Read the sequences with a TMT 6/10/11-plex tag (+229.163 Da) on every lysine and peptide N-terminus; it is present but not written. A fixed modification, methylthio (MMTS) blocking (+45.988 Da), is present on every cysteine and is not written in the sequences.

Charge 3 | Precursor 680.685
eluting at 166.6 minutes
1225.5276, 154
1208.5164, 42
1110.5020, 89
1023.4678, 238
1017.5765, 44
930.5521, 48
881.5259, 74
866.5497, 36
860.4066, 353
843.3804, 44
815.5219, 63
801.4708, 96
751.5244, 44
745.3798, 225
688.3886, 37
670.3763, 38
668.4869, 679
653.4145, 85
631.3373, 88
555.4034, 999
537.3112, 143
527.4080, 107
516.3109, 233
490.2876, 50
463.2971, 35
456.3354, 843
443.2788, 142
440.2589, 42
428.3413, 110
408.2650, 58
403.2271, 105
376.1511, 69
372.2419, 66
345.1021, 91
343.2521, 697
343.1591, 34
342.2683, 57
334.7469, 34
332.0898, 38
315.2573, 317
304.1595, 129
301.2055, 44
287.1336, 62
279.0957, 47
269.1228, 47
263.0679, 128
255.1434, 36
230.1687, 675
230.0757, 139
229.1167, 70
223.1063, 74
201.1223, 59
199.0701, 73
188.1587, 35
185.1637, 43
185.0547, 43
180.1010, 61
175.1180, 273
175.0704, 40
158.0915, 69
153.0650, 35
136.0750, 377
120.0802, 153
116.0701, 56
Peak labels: 175.1180 y1 +R; 304.1595 y2 +E; 403.2271 y3 +V; 516.3109 y4 +L; 631.3373 y5 +D; 745.3798 y6 +N; 860.4066 y7 +D; 1023.4678 y8 +Y; 1110.5020 y9 +S; 1225.5276 y10 +D; 343.2521 b1 +I; 456.3354 b2 +I; 555.4034 b3 +V; 668.4869 b4 +I; 815.5219 b5 +M(+15.99); 930.5521 b6 +D; 1017.5765 b7 +S; 158.0915 y1-NH3; 287.1336 y2-NH3; 843.3804 y7-NH3; 751.5244 b5-CH4SO; 866.5497 b6-CH4SO; 315.2573 a1; 428.3413 a2; 527.4080 a3; 201.1223 DL-CO internal; 229.1167 DL internal; 230.0757 DN internal; 263.0679 M(+15.99)D internal; 279.0957 YD internal; 343.1591 NDL internal; 345.1021 DND internal; 376.1511 IM(+15.99)D internal; 136.0750 immonium Y; 230.1687 whole tag
Proposed peptides:
1. IIVIM(+15.99)DSYDNDLVER, 0.99
Theoretical neutral mass: 2039.0448 Da
Intensity explained: 81%
Bonds covered: 14 of 14
Protein's organism: Rattus norvegicus
Measured neutral mass: 2039.033 Da
Order taken from the database: none

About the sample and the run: Species in the dataset: Mus musculus and Rattus norvegicus. Digested with trypsin. Instrument used: Q Exactive HF.